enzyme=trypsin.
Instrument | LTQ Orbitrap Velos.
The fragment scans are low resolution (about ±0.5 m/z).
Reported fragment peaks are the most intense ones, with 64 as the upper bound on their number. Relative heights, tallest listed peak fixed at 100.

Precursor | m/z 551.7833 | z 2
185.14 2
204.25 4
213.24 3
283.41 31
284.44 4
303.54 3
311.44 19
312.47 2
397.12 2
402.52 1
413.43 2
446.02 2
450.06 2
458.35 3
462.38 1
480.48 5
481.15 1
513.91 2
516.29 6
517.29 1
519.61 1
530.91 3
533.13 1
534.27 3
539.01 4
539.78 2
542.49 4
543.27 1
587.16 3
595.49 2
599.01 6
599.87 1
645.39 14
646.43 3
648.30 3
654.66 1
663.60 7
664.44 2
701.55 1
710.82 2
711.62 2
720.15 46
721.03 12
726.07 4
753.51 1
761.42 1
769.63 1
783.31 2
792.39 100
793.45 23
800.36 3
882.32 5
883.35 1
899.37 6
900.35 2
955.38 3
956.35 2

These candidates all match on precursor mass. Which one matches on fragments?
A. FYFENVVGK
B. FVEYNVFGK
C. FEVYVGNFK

A = FYFENVVGK. Matched b and y ion counts: 14 for A, 6 for B and 4 for C.

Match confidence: secure, 99%
Labelled peaks: [(204.25, "y2"), (516.29, "y5"), (645.39, "y6"), (792.39, "y7"), (955.38, "y8"), (311.44, "b2"), (458.35, "b3"), (587.16, "b4"), (800.36, "b6"), (899.37, "b7"), (783.31, "b6-NH3"), (882.32, "b7-NH3"), (283.41, "a2"), (517.29, "y5 13C"), (646.43, "y6 13C"), (793.45, "y7 13C"), (883.35, "b7-NH3 13C"), (900.35, "b7 13C")]